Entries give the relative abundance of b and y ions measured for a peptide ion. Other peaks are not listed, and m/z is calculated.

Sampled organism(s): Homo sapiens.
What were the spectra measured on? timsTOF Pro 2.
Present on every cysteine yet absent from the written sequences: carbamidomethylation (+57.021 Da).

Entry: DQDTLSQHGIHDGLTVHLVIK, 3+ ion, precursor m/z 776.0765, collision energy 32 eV
359.120	641	b3
359.265	906	y3
460.167	680	b4
490.319	940	y9++
573.251	588	b5
616.362	685	y11++
616.786	788	b11++
674.300	739	b12++
759.353	744	b14++
769.944	823	y14++
809.524	240	y7
833.973	637	y15++
877.489	431	y16++
934.031	593	y17++
979.630	519	y9
984.555	514	y18++
1034.016	999	b19++
1042.068	783	y19++
1090.558	730	b20++
1094.657	593	y10
1095.506	568	b10

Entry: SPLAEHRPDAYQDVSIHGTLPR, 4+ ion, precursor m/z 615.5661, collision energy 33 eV
298.176	291	b3
340.696	245	y6++
369.213	241	b4
440.754	195	y8++
486.303	291	y4
490.288	156	y9++
498.256	136	b5
502.251	156	b9++
537.770	266	b10++
543.325	999	y5
547.801	147	y10++
619.302	332	b11++
635.315	30	b6
680.384	433	y6
693.362	243	y12++
740.844	336	b13++
790.379	382	b14++
791.416	124	b7
793.468	124	y7
833.895	165	b15++
834.921	126	y15++
880.500	113	y8
890.437	95	b16++
979.568	85	y9
1003.496	251	b9
1094.595	191	y10
1222.654	134	y11

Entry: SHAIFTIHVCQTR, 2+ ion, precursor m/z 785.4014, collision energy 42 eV
296.135	580	b3
564.256	809	y4
663.324	438	y5
800.383	999	y6
1014.515	856	y8
1161.583	580	y9
1345.704	247	y11

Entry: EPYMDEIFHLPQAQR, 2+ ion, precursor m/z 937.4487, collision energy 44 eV
390.166	171	b3
502.273	287	y4
599.326	999	y5
636.233	302	b5
712.410	93	y6
849.469	559	y7
996.537	231	y8
1162.487	291	b9
1238.664	227	y10
1353.691	235	y11

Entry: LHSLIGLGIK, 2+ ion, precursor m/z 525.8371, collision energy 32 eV
338.182	389	b3
430.302	671	y4
451.266	419	b4
487.324	353	y5
564.350	414	b5
600.408	565	y6
621.372	399	b6
713.492	363	y7
734.456	464	b7
791.477	368	b8
800.524	999	y8

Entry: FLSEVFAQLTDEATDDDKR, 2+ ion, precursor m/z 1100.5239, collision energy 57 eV
533.268	704	y4
576.303	847	b5
648.295	609	y5
749.342	247	y6
794.408	523	b7
820.380	999	y7
922.467	837	b8
949.422	799	y8
1035.551	476	b9
1165.497	961	y10
1278.581	552	y11
1406.639	628	y12

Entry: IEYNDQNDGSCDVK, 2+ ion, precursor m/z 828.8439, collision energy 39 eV
243.134	126	b2
246.181	262	y2
361.208	487	y3
406.197	236	b3
520.240	243	b4
521.239	767	y4
608.271	462	y5
635.267	659	b5
665.292	996	y6
763.326	234	b6
780.319	845	y7
877.369	103	b7
894.362	999	y8
992.396	383	b8
1022.421	790	y9
1049.417	170	b9
1136.449	140	b10
1137.448	592	y10
1251.491	553	y11
1296.480	133	b11
1411.507	165	b12
1414.554	374	y12
1543.597	80	y13

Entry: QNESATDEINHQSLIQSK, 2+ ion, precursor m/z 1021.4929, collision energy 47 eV
362.203	372	y3
372.151	999	b3
475.287	520	y4
675.404	455	y6
803.462	284	y7
940.521	449	y8
1054.564	242	y9
1167.648	449	y10
1239.524	461	b11
1512.765	502	y13
1583.802	296	y14

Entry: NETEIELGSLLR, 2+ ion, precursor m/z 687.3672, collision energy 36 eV
488.319	257	y4
545.341	580	y5
658.425	675	y6
716.310	324	b6
787.467	999	y7
829.394	402	b7
900.551	447	y8
1029.594	686	y9
1130.642	447	y10

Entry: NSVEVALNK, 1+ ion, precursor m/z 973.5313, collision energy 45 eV
374.240	999	y3
430.193	831	b4
445.277	897	y4
529.262	773	b5
544.345	372	y5
600.299	817	b6
713.383	620	b7
772.456	343	y7